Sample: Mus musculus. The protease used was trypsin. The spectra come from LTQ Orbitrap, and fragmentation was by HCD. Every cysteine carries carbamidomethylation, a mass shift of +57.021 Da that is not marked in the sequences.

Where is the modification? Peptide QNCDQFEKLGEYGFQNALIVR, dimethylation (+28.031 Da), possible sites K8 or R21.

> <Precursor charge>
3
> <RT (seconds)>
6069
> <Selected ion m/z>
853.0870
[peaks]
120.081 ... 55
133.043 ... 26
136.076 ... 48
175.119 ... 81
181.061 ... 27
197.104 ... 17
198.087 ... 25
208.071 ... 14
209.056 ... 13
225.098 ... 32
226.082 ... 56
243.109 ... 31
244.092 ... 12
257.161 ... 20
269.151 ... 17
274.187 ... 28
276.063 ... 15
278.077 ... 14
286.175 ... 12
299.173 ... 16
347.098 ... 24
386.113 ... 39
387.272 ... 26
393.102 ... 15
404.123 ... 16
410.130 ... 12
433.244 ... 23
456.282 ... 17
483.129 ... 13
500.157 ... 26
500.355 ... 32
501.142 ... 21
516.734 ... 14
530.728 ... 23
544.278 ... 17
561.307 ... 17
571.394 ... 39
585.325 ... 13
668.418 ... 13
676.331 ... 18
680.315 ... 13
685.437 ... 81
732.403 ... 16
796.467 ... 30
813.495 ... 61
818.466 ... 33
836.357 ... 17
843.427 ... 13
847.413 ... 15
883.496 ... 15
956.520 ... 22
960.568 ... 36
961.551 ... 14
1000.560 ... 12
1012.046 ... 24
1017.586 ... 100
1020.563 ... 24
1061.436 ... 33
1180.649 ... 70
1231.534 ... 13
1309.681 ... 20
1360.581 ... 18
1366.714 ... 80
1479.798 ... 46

What is seen for y1 at 175.119, y6 at 685.437 and y9 at 1017.586 fits K8 and does not fit R21. It sits on K8: QNCDQFEK[Dimethyl]LGEYGFQNALIVR.

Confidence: good, 90%
Fragment annotation:
120.081 → immonium F
133.043 → immonium C(cam)
136.076 → immonium Y
175.119 → y1
225.098 → b2-H2O
226.082 → b2-NH3
243.109 → b2
244.092 → internal-DQ
257.161 → y2-NH3
274.187 → y2
276.063 → internal-CD
286.175 → internal-EK[Dimethyl]
299.173 → internal-NAL
386.113 → b3-NH3
387.272 → y3
404.123 → internal-CDQ
433.244 → internal-FEK[Dimethyl]
456.282 → internal-EK[Dimethyl]LG
500.157 → b4-H2O
500.355 → y4
501.142 → b4-NH3
530.728 → b8-H2O^2
561.307 → internal-QFEK[Dimethyl]
571.394 → y5
685.437 → y6
796.467 → y7-NH3
813.495 → y7
818.466 → y14^2
847.413 → prec-NH3^3
956.520 → y16^2
960.568 → y8
1000.560 → y9-NH3
1012.046 → y17-NH3^2
1017.586 → y9
1061.436 → b8-NH3
1180.649 → y10
1231.534 → b10-NH3
1309.681 → y11
1360.581 → b11-NH3
1366.714 → y12
1479.798 → y13